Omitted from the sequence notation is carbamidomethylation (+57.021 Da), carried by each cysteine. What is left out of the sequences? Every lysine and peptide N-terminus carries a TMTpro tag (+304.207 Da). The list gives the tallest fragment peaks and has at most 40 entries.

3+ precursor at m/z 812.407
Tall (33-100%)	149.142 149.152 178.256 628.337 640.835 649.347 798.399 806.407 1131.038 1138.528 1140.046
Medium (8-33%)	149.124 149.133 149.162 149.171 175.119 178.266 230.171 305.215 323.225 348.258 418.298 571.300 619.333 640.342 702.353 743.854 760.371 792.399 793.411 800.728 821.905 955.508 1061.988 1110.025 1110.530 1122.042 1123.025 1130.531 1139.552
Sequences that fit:
1. LMEDTEDWRPRPGTGQSR (prob. 90%)
Elemental formula: C96[13C]7H164N30[15N]2O34S
Explained intensity: 42%
Bonds covered: 6 of 17
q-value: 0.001
Neutral mass: 2434.199 Da
Stretches of unproven order: M2-D4, T5-D7, W8-R9, P10-R11, P12-S17
Labelled peaks: 175.119 -> y(1); 305.215 -> tag ion; 418.298 -> b(1); 640.342 -> y(11)-H2O++; 640.835 -> y(11)-NH3++; 649.347 -> y(11)++; 702.353 -> y(7); 793.411 -> b(4); 806.407 -> precursor-H2O+++; 821.905 -> y(14)++; 955.508 -> y(9); 1110.530 -> a(7); 1122.042 -> b(17)-H2O++; 1138.528 -> b(7)

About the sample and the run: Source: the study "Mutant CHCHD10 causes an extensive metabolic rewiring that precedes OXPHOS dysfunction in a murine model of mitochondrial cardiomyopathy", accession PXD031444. The biological material was derived from Mus musculus. The sample: material: heart. Protease used: trypsin. Which instrument and fragmentation? Orbitrap Fusion Lumos and HCD.